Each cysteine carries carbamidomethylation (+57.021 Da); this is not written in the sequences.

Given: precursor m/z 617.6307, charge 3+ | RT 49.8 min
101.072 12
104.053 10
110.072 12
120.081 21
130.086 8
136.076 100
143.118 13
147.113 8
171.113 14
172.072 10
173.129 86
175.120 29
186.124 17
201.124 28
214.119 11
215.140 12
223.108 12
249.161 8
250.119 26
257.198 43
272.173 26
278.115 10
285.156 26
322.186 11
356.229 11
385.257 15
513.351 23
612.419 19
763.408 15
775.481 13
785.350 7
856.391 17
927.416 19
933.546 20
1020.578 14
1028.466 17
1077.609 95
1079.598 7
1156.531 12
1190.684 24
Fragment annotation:
175.12  y1
785.35  y7
856.39  y8
927.42  y9
1028.47  y10
1156.53  y11
201.12  b2
173.13  a2
101.07  immonium Q
104.05  immonium M
110.07  immonium H
136.08  immonium Y
Sequences that fit:
- TVLSYMQTAAEEGTGHR (0.90)
Modifications: none; Theoretical neutral mass: 1849.8629 Da; Mass error: +4.0 ppm; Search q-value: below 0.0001; From protein: PASTA domain-containing protein (FUT82_09325, A0A0B7GWH7); Protein positions: 446-462; Stretches of unproven order: T1-V2, L3-M6, E11-H16
Apparently also in the isolation window: IGNVNYLGSGTYVKIPR (3+, m/z 617.68): b2 171.11, y2 272.17, b3 285.16, y3 385.26, y4 513.35, y5 612.42, y6 775.48, y8 933.55, y9 1020.58, y11 1190.68

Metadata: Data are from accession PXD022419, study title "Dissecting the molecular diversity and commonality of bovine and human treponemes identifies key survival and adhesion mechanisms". The sample: material: cell pellet. Cleavage enzyme: trypsin. Run on Q Exactive.